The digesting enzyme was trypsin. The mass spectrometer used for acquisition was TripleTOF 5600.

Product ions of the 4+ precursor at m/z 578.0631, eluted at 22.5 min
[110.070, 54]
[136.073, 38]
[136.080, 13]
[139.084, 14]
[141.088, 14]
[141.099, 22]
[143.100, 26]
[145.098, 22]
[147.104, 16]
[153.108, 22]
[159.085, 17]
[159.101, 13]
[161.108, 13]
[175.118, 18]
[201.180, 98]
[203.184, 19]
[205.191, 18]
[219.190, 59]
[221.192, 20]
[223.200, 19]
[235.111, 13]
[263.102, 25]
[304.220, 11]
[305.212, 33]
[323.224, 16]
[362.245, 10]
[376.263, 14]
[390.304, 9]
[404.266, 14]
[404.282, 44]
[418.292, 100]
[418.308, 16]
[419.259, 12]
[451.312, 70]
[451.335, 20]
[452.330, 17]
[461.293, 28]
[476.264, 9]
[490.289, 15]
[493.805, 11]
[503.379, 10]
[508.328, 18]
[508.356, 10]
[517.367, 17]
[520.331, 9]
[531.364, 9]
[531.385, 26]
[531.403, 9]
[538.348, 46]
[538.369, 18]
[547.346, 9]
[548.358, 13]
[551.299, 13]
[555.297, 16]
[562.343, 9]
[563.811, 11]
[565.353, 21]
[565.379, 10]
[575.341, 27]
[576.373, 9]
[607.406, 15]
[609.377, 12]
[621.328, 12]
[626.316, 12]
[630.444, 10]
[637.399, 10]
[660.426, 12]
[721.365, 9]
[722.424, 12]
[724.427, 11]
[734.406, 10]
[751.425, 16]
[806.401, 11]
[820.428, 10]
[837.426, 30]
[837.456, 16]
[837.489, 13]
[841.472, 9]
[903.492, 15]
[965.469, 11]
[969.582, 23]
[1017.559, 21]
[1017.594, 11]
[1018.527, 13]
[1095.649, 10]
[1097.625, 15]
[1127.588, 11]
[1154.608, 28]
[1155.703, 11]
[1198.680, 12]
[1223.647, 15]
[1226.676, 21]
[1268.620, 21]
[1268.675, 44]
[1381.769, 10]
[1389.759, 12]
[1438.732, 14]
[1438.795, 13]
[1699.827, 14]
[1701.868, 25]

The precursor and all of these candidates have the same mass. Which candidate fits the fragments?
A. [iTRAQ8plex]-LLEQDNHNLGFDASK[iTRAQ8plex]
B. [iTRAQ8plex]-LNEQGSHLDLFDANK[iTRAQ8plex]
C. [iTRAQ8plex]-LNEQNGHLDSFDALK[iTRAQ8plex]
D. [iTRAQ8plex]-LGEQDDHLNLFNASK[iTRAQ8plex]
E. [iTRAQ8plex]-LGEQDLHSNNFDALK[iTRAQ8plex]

A, namely [iTRAQ8plex]-LLEQDNHNLGFDASK[iTRAQ8plex].

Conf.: very strong
Identified fragments:
- b1, 418.292
- y1, 451.312
- immonium H, 110.070
- y2, 538.348
- b8, 1268.675
- tag ion, 305.212
- b7, 1154.608
- b2, 531.385
- b6, 1017.559
- b5, 903.492
- b10, 1438.732
- y3, 609.377
- b8-NH3^2, 626.316
- b3, 660.426
- y4, 724.427
- a2, 503.379
- y2-H2O, 520.331
- a1, 390.304